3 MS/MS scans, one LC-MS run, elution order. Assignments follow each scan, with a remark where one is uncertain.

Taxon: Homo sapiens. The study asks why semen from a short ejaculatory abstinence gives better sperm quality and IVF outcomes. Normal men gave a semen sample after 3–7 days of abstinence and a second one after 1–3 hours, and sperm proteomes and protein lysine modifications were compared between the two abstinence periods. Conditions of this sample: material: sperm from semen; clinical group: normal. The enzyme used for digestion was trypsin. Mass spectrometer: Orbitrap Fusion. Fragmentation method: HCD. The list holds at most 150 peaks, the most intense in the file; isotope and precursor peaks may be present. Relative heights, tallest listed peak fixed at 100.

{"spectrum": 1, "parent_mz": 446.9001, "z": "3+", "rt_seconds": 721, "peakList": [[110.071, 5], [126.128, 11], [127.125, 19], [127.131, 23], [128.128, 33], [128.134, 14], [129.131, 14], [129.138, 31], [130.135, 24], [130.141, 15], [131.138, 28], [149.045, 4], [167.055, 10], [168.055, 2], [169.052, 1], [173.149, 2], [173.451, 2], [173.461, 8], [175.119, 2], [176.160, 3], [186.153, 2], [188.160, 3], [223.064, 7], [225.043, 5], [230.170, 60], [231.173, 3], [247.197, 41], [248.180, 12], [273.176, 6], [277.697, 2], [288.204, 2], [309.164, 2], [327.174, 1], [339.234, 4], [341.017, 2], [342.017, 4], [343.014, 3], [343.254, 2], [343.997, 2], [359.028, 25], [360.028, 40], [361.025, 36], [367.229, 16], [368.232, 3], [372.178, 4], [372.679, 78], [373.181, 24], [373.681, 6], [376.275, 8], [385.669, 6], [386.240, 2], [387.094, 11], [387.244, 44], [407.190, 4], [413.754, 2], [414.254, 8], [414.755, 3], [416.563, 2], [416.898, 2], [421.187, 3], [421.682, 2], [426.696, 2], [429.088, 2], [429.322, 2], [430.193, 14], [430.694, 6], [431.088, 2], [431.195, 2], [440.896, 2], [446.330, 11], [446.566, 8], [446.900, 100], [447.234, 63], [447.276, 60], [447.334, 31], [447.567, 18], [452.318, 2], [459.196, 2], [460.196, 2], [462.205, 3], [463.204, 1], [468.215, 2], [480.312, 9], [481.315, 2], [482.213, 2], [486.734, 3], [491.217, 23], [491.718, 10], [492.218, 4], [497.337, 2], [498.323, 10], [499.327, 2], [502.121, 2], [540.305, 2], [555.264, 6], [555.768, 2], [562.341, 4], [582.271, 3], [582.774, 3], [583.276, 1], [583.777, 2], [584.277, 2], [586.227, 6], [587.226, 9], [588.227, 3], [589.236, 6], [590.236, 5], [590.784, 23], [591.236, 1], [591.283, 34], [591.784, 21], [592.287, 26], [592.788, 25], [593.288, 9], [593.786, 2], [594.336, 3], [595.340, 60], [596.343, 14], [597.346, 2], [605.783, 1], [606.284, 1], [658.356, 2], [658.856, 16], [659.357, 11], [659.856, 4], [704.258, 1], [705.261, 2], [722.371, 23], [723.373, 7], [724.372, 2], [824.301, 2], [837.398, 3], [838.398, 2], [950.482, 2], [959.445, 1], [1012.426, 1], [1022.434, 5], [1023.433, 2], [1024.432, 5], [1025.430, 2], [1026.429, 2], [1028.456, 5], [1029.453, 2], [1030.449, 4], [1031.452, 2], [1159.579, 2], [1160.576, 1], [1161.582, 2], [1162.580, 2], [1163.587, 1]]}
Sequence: (+229.16)-HLDDAC(+57.02)K(+229.16) and a sodium ion in place of a proton (+21.982 Da), position not fixed by the fragments
Estimated confidence: favoured, 70%
Alternative assignments: other [outside chance, 30%]
Labelled peaks:
imm H	110.071
reporter ion	126.128
reporter ion	127.125
reporter ion	127.131
reporter ion	128.128
reporter ion	128.134
reporter ion	129.131
reporter ion	129.138
reporter ion	130.135
reporter ion	130.141
reporter ion	131.138
cleaved tag	230.170
cleaved tag isotope	231.173
a1	339.234
b1	367.229
b1 isotope	368.232
y4(2+)	372.679
y4(2+) isotope	373.181
y4(2+) 2nd isotope	373.681
y1	376.275
y5-H2O(2+)	421.187
y5-NH3(2+)	421.682
y5(2+)	430.193
y5(2+) isotope	430.694
y5(2+) 2nd isotope	431.195
p-H2O(3+)	440.896
p(3+)	446.900
p(3+) isotope	447.234
p(3+) 2nd isotope	447.567
a2	452.318
b2	480.312
b2 isotope	481.315
b6(2+)	482.213
y6(2+)	486.734
b3	595.340
b3 isotope	596.343
b3 2nd isotope	597.346

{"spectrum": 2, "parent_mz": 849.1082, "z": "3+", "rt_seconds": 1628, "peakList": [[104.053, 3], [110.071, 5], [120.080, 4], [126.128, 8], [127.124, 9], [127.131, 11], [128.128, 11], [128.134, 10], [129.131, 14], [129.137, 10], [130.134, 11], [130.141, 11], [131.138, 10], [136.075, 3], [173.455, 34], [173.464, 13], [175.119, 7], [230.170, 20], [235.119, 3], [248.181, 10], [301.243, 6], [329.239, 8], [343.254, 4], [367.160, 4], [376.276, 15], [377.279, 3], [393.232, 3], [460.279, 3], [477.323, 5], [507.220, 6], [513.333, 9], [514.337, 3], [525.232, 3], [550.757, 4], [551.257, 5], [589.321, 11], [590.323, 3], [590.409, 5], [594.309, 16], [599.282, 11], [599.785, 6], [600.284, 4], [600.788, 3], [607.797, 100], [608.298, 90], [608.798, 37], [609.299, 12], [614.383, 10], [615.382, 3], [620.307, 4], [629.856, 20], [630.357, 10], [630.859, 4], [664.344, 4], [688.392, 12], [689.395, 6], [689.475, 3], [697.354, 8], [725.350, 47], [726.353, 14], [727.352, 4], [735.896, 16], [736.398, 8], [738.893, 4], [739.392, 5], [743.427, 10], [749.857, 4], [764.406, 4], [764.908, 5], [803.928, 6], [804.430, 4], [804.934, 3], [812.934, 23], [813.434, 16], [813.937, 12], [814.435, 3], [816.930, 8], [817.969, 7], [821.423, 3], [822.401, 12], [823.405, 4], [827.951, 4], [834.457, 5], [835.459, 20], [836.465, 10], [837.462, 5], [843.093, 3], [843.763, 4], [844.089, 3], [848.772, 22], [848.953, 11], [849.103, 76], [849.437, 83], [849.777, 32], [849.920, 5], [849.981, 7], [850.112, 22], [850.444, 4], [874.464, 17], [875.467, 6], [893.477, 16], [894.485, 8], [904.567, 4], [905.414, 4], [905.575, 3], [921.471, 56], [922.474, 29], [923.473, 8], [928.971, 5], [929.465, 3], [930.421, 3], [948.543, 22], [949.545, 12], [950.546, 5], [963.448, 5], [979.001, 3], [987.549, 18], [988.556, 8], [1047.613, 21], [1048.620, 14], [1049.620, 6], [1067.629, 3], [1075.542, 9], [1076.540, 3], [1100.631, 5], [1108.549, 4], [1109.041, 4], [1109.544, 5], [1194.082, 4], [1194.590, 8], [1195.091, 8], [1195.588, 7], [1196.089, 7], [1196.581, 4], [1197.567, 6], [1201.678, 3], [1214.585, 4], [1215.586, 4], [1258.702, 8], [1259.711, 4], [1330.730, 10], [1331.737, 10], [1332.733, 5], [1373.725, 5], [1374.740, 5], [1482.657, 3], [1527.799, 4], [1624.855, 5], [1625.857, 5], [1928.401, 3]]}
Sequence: (+229.16)-VMEVFLVPADPHC(+57.02)RPTQYR with an M+1 precursor
Estimated confidence: secure, 99%
Labelled peaks:
imm M	104.053
imm H	110.071
imm F	120.080
reporter ion	126.128
reporter ion	127.124
reporter ion	127.131
reporter ion	128.128
reporter ion	128.134
reporter ion	129.131
reporter ion	129.137
reporter ion	130.134
reporter ion	130.141
reporter ion	131.138
imm Y	136.075
y1	175.119
cleaved tag	230.170
a1	301.243
b1	329.239
b2	460.279
y8-NH3(2+)	550.757
y8-NH3(2+) isotope	551.257
b3	589.321
b3 isotope	590.323
y9-NH3(2+)	599.282
y9-NH3(2+) isotope	599.785
y9-NH3(2+) 2nd isotope	600.284
y9-NH3(2+) 3rd isotope	600.788
y9(2+)	607.797
y9(2+) isotope	608.298
y9(2+) 2nd isotope	608.798
y9(2+) 3rd isotope	609.299
y5	664.344
b4	688.392
b4 isotope	689.395
b5	835.459
b5 isotope	836.465
b5 2nd isotope	837.462
p-NH3(3+)	843.093
p(3+)	848.772
p(3+) isotope	849.103
p(3+) 2nd isotope	849.437
p(3+) 3rd isotope	849.777
y15(2+)	928.971
y15(2+) isotope	929.465
b6	948.543
b6 isotope	949.545
b6 2nd isotope	950.546
y7-NH3	963.448
b7	1047.613
b7 isotope	1048.620
b7 2nd isotope	1049.620
y18(2+)	1108.549
y18(2+) isotope	1109.041
y18(2+) 2nd isotope	1109.544
y9-NH3	1197.567
y9	1214.585
y9 isotope	1215.586
b10	1330.730
b10 isotope	1331.737
b10 2nd isotope	1332.733

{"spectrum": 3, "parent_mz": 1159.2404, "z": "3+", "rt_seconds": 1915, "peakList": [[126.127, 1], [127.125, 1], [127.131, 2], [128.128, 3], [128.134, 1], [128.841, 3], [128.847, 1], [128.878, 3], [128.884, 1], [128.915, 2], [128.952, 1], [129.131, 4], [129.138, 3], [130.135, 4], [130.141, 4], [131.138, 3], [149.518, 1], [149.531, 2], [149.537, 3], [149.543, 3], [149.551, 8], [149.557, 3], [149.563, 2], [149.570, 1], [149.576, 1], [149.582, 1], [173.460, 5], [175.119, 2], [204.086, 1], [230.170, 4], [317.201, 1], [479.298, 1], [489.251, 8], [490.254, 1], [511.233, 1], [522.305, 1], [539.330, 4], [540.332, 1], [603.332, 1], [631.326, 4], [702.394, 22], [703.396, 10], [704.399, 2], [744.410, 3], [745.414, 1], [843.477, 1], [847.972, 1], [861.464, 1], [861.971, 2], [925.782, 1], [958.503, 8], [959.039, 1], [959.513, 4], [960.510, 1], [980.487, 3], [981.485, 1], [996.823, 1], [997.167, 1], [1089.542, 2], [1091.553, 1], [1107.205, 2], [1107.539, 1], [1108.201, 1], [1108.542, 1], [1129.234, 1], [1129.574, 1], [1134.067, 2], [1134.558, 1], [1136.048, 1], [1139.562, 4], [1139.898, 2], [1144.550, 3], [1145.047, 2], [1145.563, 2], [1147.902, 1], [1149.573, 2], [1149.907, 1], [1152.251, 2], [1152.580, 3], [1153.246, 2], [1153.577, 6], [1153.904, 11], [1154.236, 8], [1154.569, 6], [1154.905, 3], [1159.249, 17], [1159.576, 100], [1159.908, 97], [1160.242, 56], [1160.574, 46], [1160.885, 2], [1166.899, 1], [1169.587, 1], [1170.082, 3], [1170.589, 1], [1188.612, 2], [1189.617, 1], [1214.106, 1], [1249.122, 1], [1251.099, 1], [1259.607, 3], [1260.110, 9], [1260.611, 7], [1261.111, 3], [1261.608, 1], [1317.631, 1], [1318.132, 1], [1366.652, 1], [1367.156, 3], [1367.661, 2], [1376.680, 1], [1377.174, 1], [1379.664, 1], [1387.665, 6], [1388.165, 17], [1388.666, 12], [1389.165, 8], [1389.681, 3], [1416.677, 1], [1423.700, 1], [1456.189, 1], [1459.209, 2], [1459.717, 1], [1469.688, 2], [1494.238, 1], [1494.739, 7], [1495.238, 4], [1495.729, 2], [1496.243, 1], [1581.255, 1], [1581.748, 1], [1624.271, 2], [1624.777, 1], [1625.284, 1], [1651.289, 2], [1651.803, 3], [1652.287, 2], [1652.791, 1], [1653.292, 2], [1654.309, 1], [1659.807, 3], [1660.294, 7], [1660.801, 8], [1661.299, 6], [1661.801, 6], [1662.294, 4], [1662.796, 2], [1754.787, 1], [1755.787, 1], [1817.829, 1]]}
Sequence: (+229.16)-SGDAAIVDMVPGK(+229.16)PMC(+57.02)VESFSDYPPLGR + a sodium ion in place of a proton (+21.982 Da) (site open)
Estimated confidence: probable, 90%
Labelled peaks:
reporter ion	126.127
reporter ion	127.125
reporter ion	127.131
reporter ion	128.128
reporter ion	128.134
reporter ion	129.131
reporter ion	129.138
reporter ion	130.135
reporter ion	130.141
reporter ion	131.138
y1	175.119
cleaved tag	230.170
b1	317.201
b3	489.251
b3 isotope	490.254
y5-NH3	522.305
y5	539.330
y5 isotope	540.332
a5	603.332
b5	631.326
y6	702.394
y6 isotope	703.396
y6 2nd isotope	704.399
b6	744.410
b6 isotope	745.414
b7	843.477
b8	958.503
b8 isotope	959.513
b8 2nd isotope	960.510
b9	1089.542
y18-NH3(2+)	1136.048
y18(2+)	1144.550
y18(2+) isotope	1145.047
p-H2O(3+)	1153.246
p-NH3(3+)	1153.577
p-NH3(3+) isotope	1153.904
p-NH3(3+) 2nd isotope	1154.236
p-NH3(3+) 3rd isotope	1154.569
b18(2+)	1169.587
b18(2+) isotope	1170.082
b18(2+) 2nd isotope	1170.589
b10	1188.612
b10 isotope	1189.617
y20-NH3(2+)	1251.099
y20(2+)	1259.607
y22(2+)	1366.652
y22(2+) isotope	1367.156
y22(2+) 2nd isotope	1367.661
b22(2+)	1387.665
b22(2+) isotope	1388.165
b22(2+) 2nd isotope	1388.666
b22(2+) 3rd isotope	1389.165
y25(2+)	1494.238
b27(2+)	1651.289
b27(2+) isotope	1651.803